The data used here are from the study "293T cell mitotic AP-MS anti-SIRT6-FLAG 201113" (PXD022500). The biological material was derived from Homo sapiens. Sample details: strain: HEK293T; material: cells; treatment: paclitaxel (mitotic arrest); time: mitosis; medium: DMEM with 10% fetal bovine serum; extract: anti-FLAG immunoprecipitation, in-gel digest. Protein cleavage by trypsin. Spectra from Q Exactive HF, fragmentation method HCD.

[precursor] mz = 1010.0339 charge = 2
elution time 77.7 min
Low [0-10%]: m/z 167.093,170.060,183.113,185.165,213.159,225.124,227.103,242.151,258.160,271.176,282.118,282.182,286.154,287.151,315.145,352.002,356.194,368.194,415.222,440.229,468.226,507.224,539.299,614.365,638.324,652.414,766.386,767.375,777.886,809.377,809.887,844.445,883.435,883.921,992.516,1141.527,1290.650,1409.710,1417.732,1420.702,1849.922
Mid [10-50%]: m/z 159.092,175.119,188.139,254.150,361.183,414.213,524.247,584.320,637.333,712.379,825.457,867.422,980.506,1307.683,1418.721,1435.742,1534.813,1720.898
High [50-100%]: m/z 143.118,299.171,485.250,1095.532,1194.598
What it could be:
1. [+57.0215]-LQWVQLVDLTEIYGER, 70%
2. other, 30%
Measured neutral mass: 2018.053 Da
Annotation:
- y1, 175.119
- y3, 361.183
- y4, 524.247
- y5, 637.333
- y7, 867.422
- y8, 980.506
- y9, 1095.532
- y10, 1194.598
- y11, 1307.683
- y12, 1435.742
- y13, 1534.813
- y14, 1720.898
- b2, 299.171
- b3, 485.250
- b4, 584.320
- b5, 712.379
- b6, 825.457
- y2-H2O, 286.154
- y4-NH3, 507.224
- y11-NH3, 1290.650
- y12-H2O, 1417.732
- y12-NH3, 1418.721
- b3-NH3, 468.226
- a1, 143.118
- a2, 271.176
- int LV-CO, 185.165
- int LV, 213.159
- int QL, 242.151
- int QW-CO, 287.151
- int QW, 315.145
- int QWV, 414.213
- imm(W), 159.092